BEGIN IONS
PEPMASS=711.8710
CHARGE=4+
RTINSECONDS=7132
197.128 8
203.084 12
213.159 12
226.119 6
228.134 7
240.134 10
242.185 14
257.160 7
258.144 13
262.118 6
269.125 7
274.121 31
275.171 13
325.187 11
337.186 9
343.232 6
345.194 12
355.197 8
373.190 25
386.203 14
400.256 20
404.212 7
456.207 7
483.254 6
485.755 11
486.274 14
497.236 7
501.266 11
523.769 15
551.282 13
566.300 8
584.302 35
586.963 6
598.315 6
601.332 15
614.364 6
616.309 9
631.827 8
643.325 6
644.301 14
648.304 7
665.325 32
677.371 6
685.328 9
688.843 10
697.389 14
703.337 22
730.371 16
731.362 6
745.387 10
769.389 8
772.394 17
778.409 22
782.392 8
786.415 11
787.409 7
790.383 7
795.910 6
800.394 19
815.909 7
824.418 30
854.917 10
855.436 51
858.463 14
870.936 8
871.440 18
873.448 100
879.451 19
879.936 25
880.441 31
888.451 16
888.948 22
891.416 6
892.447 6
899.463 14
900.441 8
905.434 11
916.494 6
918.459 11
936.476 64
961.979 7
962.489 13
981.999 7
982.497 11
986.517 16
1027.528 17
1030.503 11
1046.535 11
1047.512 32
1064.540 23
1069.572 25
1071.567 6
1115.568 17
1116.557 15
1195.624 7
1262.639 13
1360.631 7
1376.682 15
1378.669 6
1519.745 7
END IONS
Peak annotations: 197.128 internal PV, 203.084 internal VC, 213.159 internal VL, 228.134 internal VQ, 240.134 internal KE-18, 242.185 internal LK, 257.160 internal QK, 258.144 internal KE, 262.118 internal NF, 269.125 internal NGP, 274.121 b3, 325.187 internal PVQ, 343.232 y3, 345.194 a4, 373.190 b4, 386.203 internal EQK, 400.256 y4, 483.254 internal PVQGT, 485.755 b10^2, 486.274 b5, 584.302 y6-17, 601.332 y6, 614.364 b6, 631.827 y11^2, 688.843 y12^2, 730.371 y7, 745.387 y13^2, 769.389 b8-17, 786.415 b8, 795.910 y14^2, 815.909 y15-17^2, 824.418 y15^2, 855.436 b9-18, 858.463 y8, 873.448 b9, 879.451 y16-18^2, 879.936 y16-17^2, 880.441 y16-17^2 iso1, 888.451 y16^2, 888.948 y16^2 iso1, 986.517 y9, 1069.572 b11, 1115.568 y10, 1262.639 y11, 1376.682 y12
Assignment: AVCVLKGDSPVQGTINFEQKESNGPVK (near certain)
PTMs: none
Mass error: +2.2 ppm
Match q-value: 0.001
Source protein: Superoxide dismutase [Cu-Zn] (SOD1, Q8HXQ0)
Position in protein: 5-31
Organism: Macaca mulatta
Measured neutral mass: 2843.455 Da

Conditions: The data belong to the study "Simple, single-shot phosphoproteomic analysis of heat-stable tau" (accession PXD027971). Species in the dataset: Macaca mulatta and Rattus norvegicus. Conditions of this sample: material: dorsolateral prefrontal cortex; time: 28.6 years of age; age group: aged; extract: heat-stable fraction, total lysate (unenriched). Digestion enzyme: trypsin. Data acquired on Q Exactive.